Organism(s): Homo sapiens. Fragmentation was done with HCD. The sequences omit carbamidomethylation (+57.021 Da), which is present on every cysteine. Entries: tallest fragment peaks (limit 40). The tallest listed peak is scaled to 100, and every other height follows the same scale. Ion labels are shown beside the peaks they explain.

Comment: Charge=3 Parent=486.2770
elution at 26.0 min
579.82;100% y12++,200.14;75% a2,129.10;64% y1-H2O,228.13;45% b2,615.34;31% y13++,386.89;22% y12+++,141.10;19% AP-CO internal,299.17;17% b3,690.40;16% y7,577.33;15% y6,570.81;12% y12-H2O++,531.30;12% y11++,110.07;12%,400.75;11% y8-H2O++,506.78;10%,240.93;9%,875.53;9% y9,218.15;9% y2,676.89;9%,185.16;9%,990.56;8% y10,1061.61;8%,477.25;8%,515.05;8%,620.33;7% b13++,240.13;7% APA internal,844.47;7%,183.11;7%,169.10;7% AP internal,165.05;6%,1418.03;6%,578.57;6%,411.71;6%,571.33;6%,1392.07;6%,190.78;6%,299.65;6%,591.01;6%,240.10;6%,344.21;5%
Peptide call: NLAPADGKLSGSKAK
Posterior probability: 0.99
Modifications: none
Chemical formula: C62H109N19O21
Theoretical neutral mass: 1455.8045 Da
Matched intensity: 76%
Backbone bonds with an ion: 8 of 14
Neutral mass: 1455.809 Da
Order not shown by the fragments: N1-L2, G7-K8, S10-K13, A14-K15